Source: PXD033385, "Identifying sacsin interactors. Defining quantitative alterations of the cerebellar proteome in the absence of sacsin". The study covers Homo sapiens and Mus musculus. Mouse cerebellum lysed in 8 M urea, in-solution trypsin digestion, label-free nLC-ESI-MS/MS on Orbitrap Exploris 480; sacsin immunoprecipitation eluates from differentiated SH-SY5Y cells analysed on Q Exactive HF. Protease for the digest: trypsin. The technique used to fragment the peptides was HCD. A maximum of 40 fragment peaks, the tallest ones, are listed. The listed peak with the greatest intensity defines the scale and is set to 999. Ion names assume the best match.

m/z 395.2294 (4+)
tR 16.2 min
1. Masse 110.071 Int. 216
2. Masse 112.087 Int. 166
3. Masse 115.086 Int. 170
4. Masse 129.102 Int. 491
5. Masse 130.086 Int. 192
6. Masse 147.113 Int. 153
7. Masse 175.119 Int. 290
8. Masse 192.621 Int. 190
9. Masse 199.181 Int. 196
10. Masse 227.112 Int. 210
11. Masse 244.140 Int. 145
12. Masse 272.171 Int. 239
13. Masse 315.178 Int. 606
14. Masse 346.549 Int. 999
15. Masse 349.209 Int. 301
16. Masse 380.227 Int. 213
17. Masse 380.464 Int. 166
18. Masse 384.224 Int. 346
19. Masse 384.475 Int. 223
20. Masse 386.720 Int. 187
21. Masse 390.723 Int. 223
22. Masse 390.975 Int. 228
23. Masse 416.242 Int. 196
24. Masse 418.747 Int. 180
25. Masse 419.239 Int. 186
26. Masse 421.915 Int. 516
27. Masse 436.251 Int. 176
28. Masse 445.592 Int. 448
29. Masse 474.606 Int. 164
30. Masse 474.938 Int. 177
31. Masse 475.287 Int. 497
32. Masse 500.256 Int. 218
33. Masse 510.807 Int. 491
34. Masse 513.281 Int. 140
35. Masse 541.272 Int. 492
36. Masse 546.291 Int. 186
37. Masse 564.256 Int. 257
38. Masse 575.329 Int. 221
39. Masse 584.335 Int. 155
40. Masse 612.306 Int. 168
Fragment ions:
175.119 y1
272.171 y2
349.209 y6++
346.549 y9+++
421.915 y11+++
445.592 y12+++
244.140 b2
315.178 b3
541.272 b5
612.306 b6
436.251 b12+++
418.747 y7-NH3++
475.287 y8-NH3++
510.807 y9-NH3++
575.329 y10-NH3++
227.112 b2-NH3
513.281 a5
390.723 precursor-H2O++++
390.975 precursor-NH3++++
112.087 imm. R-NH3
Candidate: SRAPEALRPTARPR
Confidence: confident
Other candidates: none in contention
PTMs: none | Calculated monoisotopic mass: 1576.8910 Da | Explained intensity: 61% | Source protein: Voltage-dependent P/Q-type calcium channel subunit alpha-1A (Cacna1a, P97445) | Organism: Mus musculus | Observed mass: 1576.888 Da | Residues whose order the peaks leave open: S1-R2, P4-E5, L7-R8, P9-R12